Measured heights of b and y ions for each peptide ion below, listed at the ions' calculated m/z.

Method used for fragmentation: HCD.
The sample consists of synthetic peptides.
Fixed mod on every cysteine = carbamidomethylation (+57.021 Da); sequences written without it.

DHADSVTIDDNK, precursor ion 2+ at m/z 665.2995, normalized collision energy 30
147.113 <8.00%> "y1"
253.093 <100.00%> "b2"
261.156 <29.00%> "y2"
324.130 <33.01%> "b3"
376.183 <15.00%> "y3"
439.157 <17.00%> "b4"
491.210 <18.99%> "y4"
526.189 <10.00%> "b5"
604.294 <9.00%> "y5"
607.786 <20.00%> "y11^2"
625.258 <10.00%> "b6"
705.341 <21.00%> "y6"
726.305 <10.00%> "b7"
804.410 <8.00%> "y7"
839.389 <5.00%> "b8"
891.442 <17.00%> "y8"
954.416 <8.00%> "b9"
1006.469 <32.01%> "y9"
1069.443 <10.00%> "b10"
1077.506 <56.01%> "y10"
1183.486 <2.00%> "b11"

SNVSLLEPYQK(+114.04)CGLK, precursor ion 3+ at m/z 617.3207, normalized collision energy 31
147.113 <16.00%> "y1"
202.082 <93.02%> "b2"
260.197 <3.00%> "y2"
301.151 <13.00%> "b3"
317.218 <5.00%> "y3"
388.183 <5.00%> "b4"
424.226 <2.00%> "y6^2"
477.249 <12.00%> "y4"
501.267 <2.00%> "b5"
505.758 <2.00%> "y7^2"
554.284 <100.00%> "y8^2"
618.806 <8.00%> "y9^2"
675.348 <11.00%> "y10^2"
719.387 <16.00%> "y5"
731.890 <6.00%> "y11^2"
775.406 <14.00%> "y12^2"
824.940 <4.00%> "y13^2"
847.445 <14.00%> "y6"
1010.509 <7.00%> "y7"
1107.562 <68.99%> "y8"
1236.604 <14.00%> "y9"
1349.688 <4.00%> "y10"

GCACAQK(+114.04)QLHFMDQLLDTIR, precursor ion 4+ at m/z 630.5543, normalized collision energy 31
175.119 <7.00%> "y1"
218.059 <13.00%> "b2"
288.203 <5.00%> "y2"
289.096 <6.00%> "b3"
309.184 <5.00%> "y5^2"
389.251 <27.00%> "y3"
449.127 <4.00%> "b4"
504.278 <100.00%> "y4"
520.164 <4.00%> "b5"
554.571 <2.00%> "b13^3"
617.362 <83.01%> "y5"
624.665 <2.00%> "y14^3"
634.785 <3.00%> "b10^2"
648.223 <4.00%> "b6"
708.319 <5.00%> "b11^2"
730.446 <12.00%> "y6"
744.374 <3.00%> "y17^3"
768.053 <2.00%> "y18^3"
773.839 <6.00%> "b12^2"
831.353 <21.00%> "b13^2"
895.382 <52.98%> "b14^2"
936.493 <2.00%> "y14^2"
951.924 <20.00%> "b15^2"
1036.041 <3.00%> "y16^2"
1268.562 <2.00%> "b10"

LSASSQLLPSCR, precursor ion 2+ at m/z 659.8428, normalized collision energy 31
175.119 <10.00%> "y1"
201.123 <11.00%> "b2"
272.160 <2.00%> "b3"
359.193 <3.00%> "b4"
422.182 <2.00%> "y3"
519.234 <100.00%> "y4"
524.266 <4.00%> "y9^2"
574.283 <7.00%> "b6"
603.301 <2.00%> "y11^2"
632.318 <40.99%> "y5"
687.367 <6.00%> "b7"
745.403 <27.00%> "y6"
800.451 <2.00%> "b8"
873.461 <13.00%> "y7"
960.493 <18.01%> "y8"
1047.525 <15.00%> "y9"
1118.562 <8.00%> "y10"
1205.594 <4.00%> "y11"

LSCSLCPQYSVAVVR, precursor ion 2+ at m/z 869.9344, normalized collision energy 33
175.119 <12.00%> "y1"
201.123 <6.00%> "b2"
274.187 <6.00%> "y2"
361.154 <12.00%> "b3"
373.256 <2.00%> "y3"
444.293 <6.00%> "y4"
448.186 <7.00%> "b4"
509.788 <3.00%> "y9^2"
543.361 <3.00%> "y5"
561.270 <4.00%> "b5"
589.803 <3.00%> "y10^2"
630.393 <9.00%> "y6"
721.301 <2.00%> "b6"
793.457 <7.00%> "y7"
921.515 <5.00%> "y8"
1018.568 <100.00%> "y9"
1178.599 <45.00%> "y10"
1291.683 <11.00%> "y11"
1378.715 <11.00%> "y12"
1538.745 <1.00%> "y13"

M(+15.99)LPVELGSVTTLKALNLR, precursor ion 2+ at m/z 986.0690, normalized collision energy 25
175.119 <2.00%> "y1"
261.127 <9.00%> "b2"
288.203 <2.00%> "y2"
358.180 <2.00%> "b3"
402.246 <5.00%> "y3"
457.248 <4.00%> "b4"
515.330 <4.00%> "y4"
586.291 <11.00%> "b5"
586.367 <8.00%> "y5"
636.885 <1.00%> "y12^2"
693.427 <2.00%> "y13^2"
699.375 <12.00%> "b6"
714.462 <6.00%> "y6"
756.396 <3.00%> "b7"
757.949 <3.00%> "y14^2"
827.546 <4.00%> "y7"
843.428 <2.00%> "b8"
856.009 <100.00%> "y16^2"
912.551 <2.00%> "y17^2"
928.594 <4.00%> "y8"
942.496 <3.00%> "b9"
1029.641 <16.00%> "y9"
1043.544 <1.00%> "b10"
1128.710 <4.00%> "y10"
1215.742 <6.00%> "y11"
1272.763 <28.00%> "y12"
1385.848 <12.00%> "y13"
1514.890 <6.00%> "y14"
1569.892 <1.00%> "b15"
1711.011 <7.00%> "y16"

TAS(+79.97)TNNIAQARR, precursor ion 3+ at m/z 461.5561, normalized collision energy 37
173.092 <45.00%> "b2"
175.119 <87.99%> "y1"
265.662 <5.00%> "y4^2"
301.180 <37.99%> "y5^2"
331.220 <4.00%> "y2"
357.722 <40.99%> "y6^2"
402.257 <9.00%> "y3"
414.744 <70.02%> "y7^2"
471.765 <100.00%> "y8^2"
522.289 <93.99%> "y9^2"
530.316 <11.00%> "y4"
601.353 <47.00%> "y5"
714.437 <7.00%> "y6"

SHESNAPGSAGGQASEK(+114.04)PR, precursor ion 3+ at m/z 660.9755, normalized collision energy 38
175.119 <6.00%> "y1"
225.098 <34.01%> "b2"
272.172 <35.01%> "y2"
313.630 <3.00%> "b6^2"
354.141 <24.00%> "b3"
362.156 <1.00%> "b7^2"
365.696 <3.00%> "y5^2"
390.667 <3.00%> "b8^2"
434.183 <6.00%> "b9^2"
498.212 <3.00%> "b11^2"
514.310 <25.00%> "y3"
526.723 <2.00%> "b12^2"
555.216 <18.01%> "b5"
626.253 <100.00%> "b6"
643.352 <25.00%> "y4"
678.337 <6.00%> "y13^2"
723.306 <3.00%> "b7"
730.384 <87.99%> "y5"
780.327 <12.00%> "b8"
801.421 <85.01%> "y6"
867.359 <10.00%> "b9"
929.480 <17.00%> "y7"
938.396 <7.00%> "b10"
986.501 <18.99%> "y8"
995.418 <2.00%> "b11"
1043.523 <40.99%> "y9"
1052.439 <5.00%> "b12"
1114.560 <12.00%> "y10"
1201.592 <5.00%> "y11"
1258.613 <8.00%> "y12"
1355.666 <4.00%> "y13"